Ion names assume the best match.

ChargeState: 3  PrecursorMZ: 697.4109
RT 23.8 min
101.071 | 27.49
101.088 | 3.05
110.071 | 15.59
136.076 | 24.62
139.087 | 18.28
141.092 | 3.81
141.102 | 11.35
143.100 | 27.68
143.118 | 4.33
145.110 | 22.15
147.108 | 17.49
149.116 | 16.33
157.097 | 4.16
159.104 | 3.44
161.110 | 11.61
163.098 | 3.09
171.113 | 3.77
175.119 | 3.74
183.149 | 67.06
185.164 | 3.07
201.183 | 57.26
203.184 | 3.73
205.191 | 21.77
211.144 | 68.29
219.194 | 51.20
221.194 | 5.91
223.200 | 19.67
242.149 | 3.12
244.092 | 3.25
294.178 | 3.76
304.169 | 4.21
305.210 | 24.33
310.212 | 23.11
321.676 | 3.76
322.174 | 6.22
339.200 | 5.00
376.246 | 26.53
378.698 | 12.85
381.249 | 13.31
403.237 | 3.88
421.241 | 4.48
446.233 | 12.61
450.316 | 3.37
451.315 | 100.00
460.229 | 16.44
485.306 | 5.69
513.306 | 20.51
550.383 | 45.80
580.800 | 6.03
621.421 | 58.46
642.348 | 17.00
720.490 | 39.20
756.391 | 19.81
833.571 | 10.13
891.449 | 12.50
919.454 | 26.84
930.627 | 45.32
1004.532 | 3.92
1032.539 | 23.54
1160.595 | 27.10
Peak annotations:
- y1, 451.315
- y2, 550.383
- y3, 621.421
- y4, 720.490
- y5, 833.571
- y6, 930.627
- b1, 376.246
- b2, 513.306
- b3, 642.348
- b3++, 321.676
- b4, 756.391
- b4++, 378.698
- b5, 919.454
- b5++, 460.229
- b6, 1032.539
- b7, 1160.595
- b7++, 580.800
- a2, 485.306
- internal-VA-CO, 143.118
- internal-VA, 171.113
- internal-PL-CO, 183.149
- internal-PL, 211.144
- internal-LQ, 242.149
- internal-EN, 244.092
- internal-PLV, 310.212
- internal-LQP, 339.200
- internal-PLVA, 381.249
- imm Q, 101.071
- imm H, 110.071
- imm Y, 136.076
- intact tag, 305.210
Proposed sequence: (itraq8)-AHENYLQPLVAVK(itraq8)
Assignment confidence: 99%
Competing matches: none
PTMs: an iTRAQ 8-plex tag on the N-terminus and an iTRAQ 8-plex tag on K13 | Elemental formula: C82[13C]14H156N24[15N]2O25 | Monoisotopic mass: 2089.2145 Da | Error: -1.8 ppm | Matched intensity: 68% | Backbone bonds with an ion: 12 of 12 | Protein match: Sodium/potassium-transporting ATPase subunit beta (A0A3Q1F2J2) | Species: Acanthochromis polyacanthus | Observed mass: 2089.211 Da | Stretches of unproven order: none

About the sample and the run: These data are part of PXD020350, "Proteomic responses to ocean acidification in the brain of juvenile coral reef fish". The sample analysed here came from Acanthochromis polyacanthus. Recorded for this sample: material: whole brain; time: juvenile, 5 weeks old; extract: protein, tryptic peptides, SCX fractionated; mixed channels: control and elevated CO2 (short-term, long-term, inter-generational) for sensitive and tolerant parental phenotypes. Protease: trypsin. Data were collected on Q Exactive HF.